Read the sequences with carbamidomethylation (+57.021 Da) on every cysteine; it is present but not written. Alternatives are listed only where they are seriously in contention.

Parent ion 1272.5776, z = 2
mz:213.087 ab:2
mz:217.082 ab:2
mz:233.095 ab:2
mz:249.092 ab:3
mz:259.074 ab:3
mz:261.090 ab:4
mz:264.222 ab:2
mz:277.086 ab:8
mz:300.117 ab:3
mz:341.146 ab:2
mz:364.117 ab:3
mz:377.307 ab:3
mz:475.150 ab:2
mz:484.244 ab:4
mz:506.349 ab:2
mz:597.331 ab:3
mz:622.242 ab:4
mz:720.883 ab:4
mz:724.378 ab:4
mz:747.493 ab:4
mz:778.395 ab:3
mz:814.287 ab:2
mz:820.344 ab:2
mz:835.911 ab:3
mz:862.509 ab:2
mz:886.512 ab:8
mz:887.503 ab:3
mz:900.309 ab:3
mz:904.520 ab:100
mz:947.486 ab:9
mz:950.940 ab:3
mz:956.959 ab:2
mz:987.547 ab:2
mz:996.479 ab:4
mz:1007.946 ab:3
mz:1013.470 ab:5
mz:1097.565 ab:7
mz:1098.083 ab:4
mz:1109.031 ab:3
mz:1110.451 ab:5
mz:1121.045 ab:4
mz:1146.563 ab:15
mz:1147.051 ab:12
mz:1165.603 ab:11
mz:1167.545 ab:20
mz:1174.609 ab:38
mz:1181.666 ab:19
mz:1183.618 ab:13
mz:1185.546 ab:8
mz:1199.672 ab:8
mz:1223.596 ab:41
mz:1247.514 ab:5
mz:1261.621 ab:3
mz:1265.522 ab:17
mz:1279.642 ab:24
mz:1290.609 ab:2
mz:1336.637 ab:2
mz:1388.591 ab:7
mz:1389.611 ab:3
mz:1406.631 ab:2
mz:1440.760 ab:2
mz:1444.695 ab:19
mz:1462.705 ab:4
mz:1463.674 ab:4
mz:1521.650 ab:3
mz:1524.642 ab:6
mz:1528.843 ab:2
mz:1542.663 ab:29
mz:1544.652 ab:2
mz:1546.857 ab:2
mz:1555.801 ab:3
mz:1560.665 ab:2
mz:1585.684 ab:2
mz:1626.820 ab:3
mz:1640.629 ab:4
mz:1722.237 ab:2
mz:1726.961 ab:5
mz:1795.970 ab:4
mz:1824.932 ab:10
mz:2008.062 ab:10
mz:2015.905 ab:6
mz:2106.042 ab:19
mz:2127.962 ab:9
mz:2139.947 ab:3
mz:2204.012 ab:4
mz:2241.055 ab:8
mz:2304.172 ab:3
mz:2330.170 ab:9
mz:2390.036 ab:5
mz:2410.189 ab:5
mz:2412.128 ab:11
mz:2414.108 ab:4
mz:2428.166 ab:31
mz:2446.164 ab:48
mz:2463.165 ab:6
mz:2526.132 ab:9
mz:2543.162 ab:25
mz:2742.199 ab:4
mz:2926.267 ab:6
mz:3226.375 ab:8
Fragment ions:
484.244	y4
597.331	y5 +L
904.520	y8 +PPI
1279.642	y11 +PPT[Phospho]
1626.820	y14 +PLH
1824.932	y16 +PT
996.479	y17++ +S[Phospho]
2204.012	y19 +PD
341.146	b4
1265.522	b12
1640.629	b15 +PPT[Phospho]
886.512	y8-H2O
887.503	y8-NH3
987.547	y9-H3PO4
1181.666	y11-H3PO4
1261.621	y11-H2O
1528.843	y14-H3PO4
1726.961	y16-H3PO4
947.486	y17-H3PO4++
2106.042	y19-H3PO4
1146.563	y21-H3PO4++
622.242	b7-H3PO4
820.344	b9-H3PO4
900.309	b9-H2O
1110.451	b11-H2O
1167.545	b12-H3PO4
1247.514	b12-H2O
1542.663	b15-H3PO4
1223.596	p-H3PO4++
213.087	internal-PD
217.082	internal-TD
Peptide: GPGEPDS[Phospho]PTPLHPPT[Phospho]PPILSTDR[Label:13C(6)]
Confidence: 0.90
PTMs: phosphorylation on S7, phosphorylation on T15 and a heavy SILAC label on R23; Elemental formula: C99[13C]6H166N28O41P2; Theoretical neutral mass: 2543.1442 Da; Error: -1.4 ppm; Share of listed intensity explained: 45%; Protein's organism: Homo sapiens; Order taken from the database: G1-E4, P5-D6, P8-T9, P10-H12, P13-T15, P16-I18, S20-R23

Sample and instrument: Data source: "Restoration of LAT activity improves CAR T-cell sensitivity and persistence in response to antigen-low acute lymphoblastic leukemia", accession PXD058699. The sample was obtained from Homo sapiens. Enzyme: trypsin. Measurements were performed with Q Exactive HF-X as the instrument. Peaks come from MaxQuant's processed lists, in which most multiply charged fragments are given as 1+.